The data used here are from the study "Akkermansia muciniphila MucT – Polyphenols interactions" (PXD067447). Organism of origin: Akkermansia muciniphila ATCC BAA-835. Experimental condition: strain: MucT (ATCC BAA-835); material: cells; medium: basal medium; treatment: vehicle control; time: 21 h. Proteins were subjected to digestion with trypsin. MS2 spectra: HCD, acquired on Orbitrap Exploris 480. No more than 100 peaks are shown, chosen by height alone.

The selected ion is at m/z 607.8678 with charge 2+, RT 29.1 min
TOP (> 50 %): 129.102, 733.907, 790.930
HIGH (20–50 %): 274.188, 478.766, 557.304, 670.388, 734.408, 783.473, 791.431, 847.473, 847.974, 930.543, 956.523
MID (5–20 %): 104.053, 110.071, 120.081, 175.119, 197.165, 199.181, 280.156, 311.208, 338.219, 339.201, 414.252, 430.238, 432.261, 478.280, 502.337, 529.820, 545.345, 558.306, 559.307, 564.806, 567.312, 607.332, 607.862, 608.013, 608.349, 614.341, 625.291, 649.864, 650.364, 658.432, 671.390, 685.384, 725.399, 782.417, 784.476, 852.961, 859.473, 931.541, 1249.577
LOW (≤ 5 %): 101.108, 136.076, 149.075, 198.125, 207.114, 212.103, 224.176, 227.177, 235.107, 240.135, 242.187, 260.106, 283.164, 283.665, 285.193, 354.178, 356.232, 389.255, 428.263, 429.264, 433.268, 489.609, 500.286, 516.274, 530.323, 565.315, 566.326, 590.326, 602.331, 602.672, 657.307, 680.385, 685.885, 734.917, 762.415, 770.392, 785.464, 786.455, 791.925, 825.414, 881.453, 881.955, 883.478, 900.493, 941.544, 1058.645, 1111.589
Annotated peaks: immonium K at 101.108; immonium F at 120.081; a_2 at 129.102; y_1 at 175.119; y_2 at 274.188; b_3 at 285.193; internal-KFL at 389.255; b_4-H2O at 414.252; b_4 at 432.261; b_4 M+1 at 433.268; internal-KFLL at 502.337; y_9^2 at 529.820; y_9^2 M+1 at 530.323; b_5 at 545.345; y_5 at 557.304; y_5 M+1 at 558.306; parent^2 at 607.862; b_6 at 658.432; y_6 at 670.388; y_6 M+1 at 671.390; y_7 at 783.473; y_7 M+1 at 784.476; y_8 at 930.543; y_8 M+1 at 931.541; b_9 at 941.544; y_9 at 1058.645
Candidate sequences: {"GVKFLLPADVR": "99%"}
Monoisotopic mass: 1213.7183 Da; Bonds covered: 7 of 10; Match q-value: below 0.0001; From protein: Phosphoglycerate kinase (pgk, B2UKW8); Protein positions: 258-268; Measured neutral mass: 1213.721 Da